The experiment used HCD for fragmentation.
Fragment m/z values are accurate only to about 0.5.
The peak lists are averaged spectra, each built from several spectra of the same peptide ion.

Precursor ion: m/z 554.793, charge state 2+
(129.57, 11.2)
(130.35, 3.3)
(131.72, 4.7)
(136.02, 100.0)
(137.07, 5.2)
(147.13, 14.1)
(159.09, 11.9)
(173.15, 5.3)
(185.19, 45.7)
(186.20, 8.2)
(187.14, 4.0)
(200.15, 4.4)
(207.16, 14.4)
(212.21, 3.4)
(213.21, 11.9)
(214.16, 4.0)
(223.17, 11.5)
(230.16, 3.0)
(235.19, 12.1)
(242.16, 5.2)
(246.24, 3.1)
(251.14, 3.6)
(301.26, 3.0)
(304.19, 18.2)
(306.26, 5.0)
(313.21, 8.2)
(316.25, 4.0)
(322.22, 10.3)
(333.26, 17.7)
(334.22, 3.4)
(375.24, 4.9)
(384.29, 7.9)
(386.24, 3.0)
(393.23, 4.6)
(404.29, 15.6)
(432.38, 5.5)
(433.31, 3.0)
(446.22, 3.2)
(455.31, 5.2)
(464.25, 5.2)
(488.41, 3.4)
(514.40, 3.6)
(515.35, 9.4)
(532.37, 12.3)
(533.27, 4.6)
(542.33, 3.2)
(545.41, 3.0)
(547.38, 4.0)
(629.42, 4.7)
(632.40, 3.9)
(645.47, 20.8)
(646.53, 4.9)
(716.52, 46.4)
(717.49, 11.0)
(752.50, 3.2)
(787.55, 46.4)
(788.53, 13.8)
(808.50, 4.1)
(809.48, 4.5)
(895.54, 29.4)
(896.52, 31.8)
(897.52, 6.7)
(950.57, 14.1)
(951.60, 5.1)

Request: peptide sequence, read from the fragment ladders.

Since the precursor at m/z 554.793 has charge 2+, its neutral mass is 1107.571 Da.

From the C-terminus, the y series, with water plus one proton (19.018) as its origin:
y1 147.13: +128.11 = K/Q
y2 333.26: +186.13 = W
y3 404.29: +71.03 = A
y4 532.37: +128.08 = K/Q
y5 645.47: +113.10 = L/I
y6 716.52: +71.05 = A
y7 787.55: +71.03 = A
y8 950.57: +163.02 = Y
Interval from the last y ion to the full peptide (MH+): 158.01 = tentatively A + S, or G + T, order unknown

b ions: N-terminus first, starting mass one proton (1.007):
b? 322.22: +321.21 = an unassigned stretch
b? 393.23: +71.01 = A
b? 464.25: +71.02 = A

These steps get as far as <158.01>YAAL(K/Q)AW(K/Q), leaving the gaps open. Leu and Ile weigh the same, so both are written L.

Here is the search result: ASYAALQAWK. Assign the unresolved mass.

158.01: AS, 158.069 by calculation
Total: 1107.571 Da calculated, 1107.571 Da from the precursor.

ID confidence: firm
Assigned peaks: 147.13 [y1], 333.26 [y2], 404.29 [y3], 532.37 [y4], 645.47 [y5], 716.52 [y6], 787.55 [y7], 950.57 [y8], 322.22 [b3], 393.23 [b4], 464.25 [b5], 316.25 [y2-NH3], 386.24 [y3-H2O], 514.40 [y4-H2O], 515.35 [y4-NH3], 304.19 [b3-H2O], 375.24 [b4-H2O], 446.22 [b5-H2O], 136.02 [immonium Y], 533.27 [y4 isotope], 646.53 [y5 isotope], 717.49 [y6 isotope], 788.53 [y7 isotope], 951.60 [y8 isotope]